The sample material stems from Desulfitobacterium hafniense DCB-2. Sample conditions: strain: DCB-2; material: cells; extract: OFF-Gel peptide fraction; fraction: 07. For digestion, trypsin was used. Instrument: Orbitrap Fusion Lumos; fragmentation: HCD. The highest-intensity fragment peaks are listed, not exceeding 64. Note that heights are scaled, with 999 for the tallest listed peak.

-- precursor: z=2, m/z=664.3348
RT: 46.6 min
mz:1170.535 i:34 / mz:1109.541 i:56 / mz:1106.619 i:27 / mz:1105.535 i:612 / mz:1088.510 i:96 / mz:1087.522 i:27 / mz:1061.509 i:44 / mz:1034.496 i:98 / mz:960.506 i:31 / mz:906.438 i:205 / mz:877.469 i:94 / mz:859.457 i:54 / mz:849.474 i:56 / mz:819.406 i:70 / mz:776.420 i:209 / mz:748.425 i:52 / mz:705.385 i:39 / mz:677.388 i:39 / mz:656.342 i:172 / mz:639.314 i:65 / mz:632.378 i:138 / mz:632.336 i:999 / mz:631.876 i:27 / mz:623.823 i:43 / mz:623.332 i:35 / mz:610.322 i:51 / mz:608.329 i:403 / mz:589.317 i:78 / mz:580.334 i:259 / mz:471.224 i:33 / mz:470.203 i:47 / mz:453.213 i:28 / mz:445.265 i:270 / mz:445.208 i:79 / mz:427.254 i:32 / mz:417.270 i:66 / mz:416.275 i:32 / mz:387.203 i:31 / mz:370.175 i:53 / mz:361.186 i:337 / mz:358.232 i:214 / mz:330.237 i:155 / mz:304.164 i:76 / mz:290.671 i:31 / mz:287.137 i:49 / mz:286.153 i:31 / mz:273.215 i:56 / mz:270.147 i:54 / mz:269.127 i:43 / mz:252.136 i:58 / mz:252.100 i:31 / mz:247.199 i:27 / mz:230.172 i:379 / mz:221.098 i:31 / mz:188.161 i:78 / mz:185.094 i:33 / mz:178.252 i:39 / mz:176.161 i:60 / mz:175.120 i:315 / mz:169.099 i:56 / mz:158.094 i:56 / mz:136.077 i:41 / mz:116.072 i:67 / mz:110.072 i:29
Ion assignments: 175.120 -> y1 +R, 304.164 -> y2 +E, 358.232 -> b1 +[TMT6plex]-Q, 445.265 -> b2 +S, 608.329 -> b3 +Y, 705.385 -> b4 +P, 776.420 -> b5 +A, 877.469 -> b6 +T, 158.094 -> y1-NH3, 286.153 -> y2-H2O, 287.137 -> y2-NH3, 387.203 -> y3-CH4SO, 656.342 -> y6-CH4SO, 819.406 -> y7-CH4SO, 906.438 -> y8-CH4SO, 427.254 -> b2-H2O, 859.457 -> b6-H2O, 960.506 -> b7-CH4SO, 330.237 -> a1, 417.270 -> a2, 580.334 -> a3, 677.388 -> a4, 748.425 -> a5, 849.474 -> a6, 632.336 -> precursor-CH4SO++, 252.136 -> PAT-H2O internal, 270.147 -> PAT internal, 136.077 -> imm. Y, 230.172 -> whole tag
Possible peptides:
1. [TMT6plex]-QSYPATM[Oxidation]ER | 99%
Backbone bonds with an ion: 8 of 8
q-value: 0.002
Protein: 60 kDa chaperonin (Dhaf_0716, B8FVZ4)
Location: 138-146